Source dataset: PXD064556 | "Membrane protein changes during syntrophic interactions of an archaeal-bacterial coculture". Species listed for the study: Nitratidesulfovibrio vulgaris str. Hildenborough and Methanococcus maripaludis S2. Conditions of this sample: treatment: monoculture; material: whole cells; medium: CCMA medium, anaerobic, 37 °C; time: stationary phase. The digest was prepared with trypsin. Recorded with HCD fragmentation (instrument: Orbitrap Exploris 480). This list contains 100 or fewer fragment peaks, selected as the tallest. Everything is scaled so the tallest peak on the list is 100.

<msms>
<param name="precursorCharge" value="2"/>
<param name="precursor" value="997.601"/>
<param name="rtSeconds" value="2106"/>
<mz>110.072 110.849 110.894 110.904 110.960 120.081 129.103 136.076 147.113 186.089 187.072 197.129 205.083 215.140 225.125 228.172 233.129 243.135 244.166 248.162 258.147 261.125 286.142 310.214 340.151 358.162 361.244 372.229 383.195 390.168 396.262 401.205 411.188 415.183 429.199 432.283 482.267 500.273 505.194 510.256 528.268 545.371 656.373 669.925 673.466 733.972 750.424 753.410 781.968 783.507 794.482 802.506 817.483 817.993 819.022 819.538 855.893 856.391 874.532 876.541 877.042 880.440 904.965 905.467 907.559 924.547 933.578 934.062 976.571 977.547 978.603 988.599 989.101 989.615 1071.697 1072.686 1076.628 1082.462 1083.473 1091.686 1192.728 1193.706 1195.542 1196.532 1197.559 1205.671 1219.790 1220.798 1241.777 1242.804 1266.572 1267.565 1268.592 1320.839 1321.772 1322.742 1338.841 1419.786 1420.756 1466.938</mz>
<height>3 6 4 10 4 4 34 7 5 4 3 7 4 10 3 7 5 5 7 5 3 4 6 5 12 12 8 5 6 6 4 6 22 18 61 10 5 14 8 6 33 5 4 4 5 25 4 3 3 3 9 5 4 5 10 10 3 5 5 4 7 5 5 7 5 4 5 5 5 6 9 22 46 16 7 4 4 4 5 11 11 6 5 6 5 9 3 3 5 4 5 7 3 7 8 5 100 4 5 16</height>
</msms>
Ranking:
#1 EIDAVKPGLGLVEKLALTK: 0.99
Mods: none
Molecular formula: C91H160N22O27
Protein: Coenzyme F420 hydrogenase subunit beta (fruB, Q6LXG6)
Organism: Methanococcus maripaludis
Residues whose order the peaks leave open: E1-I2, G8-V12
What each peak is: {"y1-H2O": 129.103, "y1": 147.113, "DA internal": 187.072, "a2": 215.140, "b2-H2O": 225.125, "VK internal": 228.172, "b2": 243.135, "y2": 248.162, "EK internal": 258.147, "DAV internal": 286.142, "b3-H2O": 340.151, "b3": 358.162, "y3": 361.244, "AVKP internal": 396.262, "a4": 401.205, "b4-H2O": 411.188, "b4": 429.199, "y4": 432.283, "b10-NH3++": 482.267, "a5": 500.273, "b5-H2O": 510.256, "b5": 528.268, "y5": 545.371, "y13++": 669.925, "y6": 673.466, "y14++": 733.972, "b7": 753.410, "b15++": 781.968, "y15++": 783.507, "y7": 802.506, "b16++": 817.483, "y16++": 819.022, "y17++": 876.541, "y17++ isotope": 877.042, "b18++": 924.547, "precursor-H2O++": 988.599, "precursor-NH3++": 989.101, "y12": 1241.777, "y13-H2O": 1320.839, "y13": 1338.841, "y14": 1466.938}